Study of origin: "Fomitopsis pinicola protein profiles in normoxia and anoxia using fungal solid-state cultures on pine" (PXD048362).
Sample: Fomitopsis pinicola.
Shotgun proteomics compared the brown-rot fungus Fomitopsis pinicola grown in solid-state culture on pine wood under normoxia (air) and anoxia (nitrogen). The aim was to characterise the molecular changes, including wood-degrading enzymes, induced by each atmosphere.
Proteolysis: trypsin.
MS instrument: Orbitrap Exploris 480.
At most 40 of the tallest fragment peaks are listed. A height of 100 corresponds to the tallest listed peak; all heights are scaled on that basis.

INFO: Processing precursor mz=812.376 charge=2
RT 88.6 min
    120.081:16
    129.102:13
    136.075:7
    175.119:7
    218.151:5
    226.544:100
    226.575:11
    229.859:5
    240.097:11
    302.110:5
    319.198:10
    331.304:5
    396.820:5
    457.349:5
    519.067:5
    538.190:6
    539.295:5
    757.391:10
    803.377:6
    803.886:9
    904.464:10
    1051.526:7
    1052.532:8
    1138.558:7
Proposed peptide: QQDNSFFGSFFTAK (90%)
Modifications: none | Chemical formula: C75H102N18O23 | Monoisotopic mass: 1622.7365 Da | Intensity explained: 40% | Bonds covered: 6 of 13 | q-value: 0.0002 | Precursor neutral mass: 1622.737 Da | Order not fixed by the main ion series: Q1-N4, G8-F11, A13-K14
Labelled peaks: {"120.081": "immonium F", "129.102": "y1-H2O", "240.097": "b2-NH3", "757.391": "y7", "319.198": "y3", "904.464": "y8", "803.886": "prec-H2O^2 13C", "1052.532": "y9 13C", "1051.526": "y9", "1138.558": "y10", "803.377": "prec-H2O^2", "218.151": "y2"}